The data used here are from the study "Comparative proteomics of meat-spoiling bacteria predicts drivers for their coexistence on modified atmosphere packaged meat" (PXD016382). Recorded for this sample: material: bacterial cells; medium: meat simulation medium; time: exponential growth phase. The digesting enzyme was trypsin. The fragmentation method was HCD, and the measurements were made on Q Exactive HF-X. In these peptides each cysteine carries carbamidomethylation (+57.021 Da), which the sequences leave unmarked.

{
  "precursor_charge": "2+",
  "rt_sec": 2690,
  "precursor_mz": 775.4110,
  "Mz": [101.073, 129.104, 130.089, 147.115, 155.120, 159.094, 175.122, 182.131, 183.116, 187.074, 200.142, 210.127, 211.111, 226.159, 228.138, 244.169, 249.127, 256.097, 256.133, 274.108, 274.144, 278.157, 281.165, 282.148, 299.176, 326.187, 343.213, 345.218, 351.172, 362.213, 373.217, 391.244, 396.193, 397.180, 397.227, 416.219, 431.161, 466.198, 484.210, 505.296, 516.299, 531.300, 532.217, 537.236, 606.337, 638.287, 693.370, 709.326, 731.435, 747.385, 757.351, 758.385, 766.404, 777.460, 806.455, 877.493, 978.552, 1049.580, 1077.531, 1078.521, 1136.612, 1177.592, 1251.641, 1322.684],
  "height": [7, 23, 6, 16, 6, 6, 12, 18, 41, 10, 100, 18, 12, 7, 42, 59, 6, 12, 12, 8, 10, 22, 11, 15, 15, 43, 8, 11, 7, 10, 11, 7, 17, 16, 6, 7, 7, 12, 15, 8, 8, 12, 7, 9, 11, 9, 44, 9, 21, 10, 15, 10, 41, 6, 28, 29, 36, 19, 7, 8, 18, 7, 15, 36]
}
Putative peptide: QVADSATAISTNIMK (99%)
Theoretical neutral mass: 1548.7818 Da
Matched intensity: 60%
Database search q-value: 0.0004
Organism: Carnobacterium divergens
Neutral mass: 1548.807 Da
Order not fixed by the main ion series: Q1-V2, T11-N12
Annotation:
- 101.073: a1
- 129.104: y1-18
- 130.089: y1-17
- 147.115: y1
- 187.074: internal AD
- 200.142: a2
- 210.127: b2-18
- 211.111: b2-17
- 228.138: b2
- 256.097: internal ADS-18
- 274.108: internal ADS
- 278.157: y2
- 281.165: b3-18
- 282.148: b3-17
- 299.176: b3
- 391.244: y3
- 396.193: b4-18
- 397.180: b4-17
- 416.219: internal ISTN
- 484.210: b5-17
- 606.337: y5
- 693.370: y6
- 766.404: p-18(2+)
- 806.455: y7
- 877.493: y8
- 978.552: y9
- 1049.580: y10
- 1136.612: y11
- 1251.641: y12
- 1322.684: y13